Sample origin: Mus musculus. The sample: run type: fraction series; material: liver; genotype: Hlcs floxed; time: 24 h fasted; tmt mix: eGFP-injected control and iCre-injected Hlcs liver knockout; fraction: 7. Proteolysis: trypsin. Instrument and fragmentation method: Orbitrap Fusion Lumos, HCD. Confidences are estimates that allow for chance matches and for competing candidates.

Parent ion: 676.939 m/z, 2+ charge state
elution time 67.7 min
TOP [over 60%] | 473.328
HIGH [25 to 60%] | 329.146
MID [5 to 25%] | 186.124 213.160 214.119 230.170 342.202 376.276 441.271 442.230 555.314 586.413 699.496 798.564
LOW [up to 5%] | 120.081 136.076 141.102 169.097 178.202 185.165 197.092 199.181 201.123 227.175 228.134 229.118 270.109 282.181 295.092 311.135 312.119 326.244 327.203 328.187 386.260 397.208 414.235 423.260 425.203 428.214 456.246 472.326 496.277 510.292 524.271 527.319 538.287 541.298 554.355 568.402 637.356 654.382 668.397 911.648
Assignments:
376.276 y1 +K(+229.16)
473.328 y2 +P
586.413 y3 +L
699.496 y4 +L
798.564 y5 +V
911.648 y6 +I
214.119 b2 +NV
329.146 b3 +D
442.230 b4 +I
555.314 b5 +I
654.382 b6 +V
568.402 y3-H2O
197.092 b2-NH3
311.135 b3-H2O
312.119 b3-NH3
425.203 b4-NH3
538.287 b5-NH3
637.356 b6-NH3
186.124 a2
414.235 a4
527.319 a5
185.165 int IV-CO
199.181 int II-CO
201.123 int DI-CO
213.160 int IV
227.175 int II
229.118 int DI
326.244 int IIV
328.187 int VDI
342.202 int DII
441.271 int VDII
230.170 cleaved tag
Rank 1: NVDIIVLLPK(+229.16)
Estimated probability: 0.99
Mods: a TMT 6/10/11-plex tag on K10
Calculated monoisotopic mass: 1351.8642 Da
Share of listed intensity explained: 90%
Source protein: Threonine synthase-like 2 (Thnsl2, Q80W22)
Residues: 158-167
Measured neutral mass: 1351.863 Da
Order taken from the database: N1-V2